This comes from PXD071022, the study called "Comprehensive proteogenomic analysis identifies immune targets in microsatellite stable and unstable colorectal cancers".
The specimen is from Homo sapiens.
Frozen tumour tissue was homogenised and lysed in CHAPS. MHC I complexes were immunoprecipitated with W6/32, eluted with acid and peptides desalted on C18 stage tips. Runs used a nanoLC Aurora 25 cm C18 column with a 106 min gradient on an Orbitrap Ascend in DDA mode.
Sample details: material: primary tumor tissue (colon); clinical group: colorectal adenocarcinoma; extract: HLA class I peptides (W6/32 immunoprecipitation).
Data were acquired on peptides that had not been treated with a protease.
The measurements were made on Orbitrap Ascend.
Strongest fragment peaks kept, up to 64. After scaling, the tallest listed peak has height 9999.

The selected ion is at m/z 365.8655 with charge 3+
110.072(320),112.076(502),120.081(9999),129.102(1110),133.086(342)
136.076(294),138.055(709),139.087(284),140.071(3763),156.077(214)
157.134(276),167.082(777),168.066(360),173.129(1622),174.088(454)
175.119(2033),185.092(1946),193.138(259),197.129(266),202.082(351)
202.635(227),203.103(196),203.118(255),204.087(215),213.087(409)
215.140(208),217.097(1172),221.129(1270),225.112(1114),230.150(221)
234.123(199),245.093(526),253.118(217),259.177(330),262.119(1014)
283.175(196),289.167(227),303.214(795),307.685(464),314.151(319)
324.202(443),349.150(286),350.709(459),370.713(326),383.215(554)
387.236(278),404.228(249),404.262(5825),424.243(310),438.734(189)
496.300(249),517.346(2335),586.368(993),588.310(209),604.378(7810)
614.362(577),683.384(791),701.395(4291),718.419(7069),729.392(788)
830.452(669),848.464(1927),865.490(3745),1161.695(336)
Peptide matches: {"ETFNSITKR": "99%"}
Mods: none
Elemental formula: C47H78N14O16
Theoretical neutral mass: 1094.5720 Da
Precursor mass error: +2.4 ppm
Matched intensity: 69%
Bond coverage: 7 of 8
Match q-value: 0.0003
Protein's organism: Homo sapiens
Precursor neutral mass: 1094.575 Da
Order not fixed by the main ion series: E1-T2
Fragment annotation:
120.081  immonium F
174.088  internal-NS-CO
175.119  y1
197.129  internal-IT-H2O
202.082  internal-NS
202.635  y3++
203.103  a2
213.087  b2-H2O
215.140  internal-IT
230.150  internal-TK
234.123  internal-FN-CO
259.177  y4++
262.119  internal-FN
289.167  y7+++
303.214  y2
349.150  internal-FNS
350.709  y6-H2O++
387.236  y3-NH3
404.262  y3
424.243  y7-H2O++
517.346  y4
586.368  y5-H2O
604.378  y5
701.395  y6-NH3
718.419  y6
848.464  y7-NH3
865.490  y7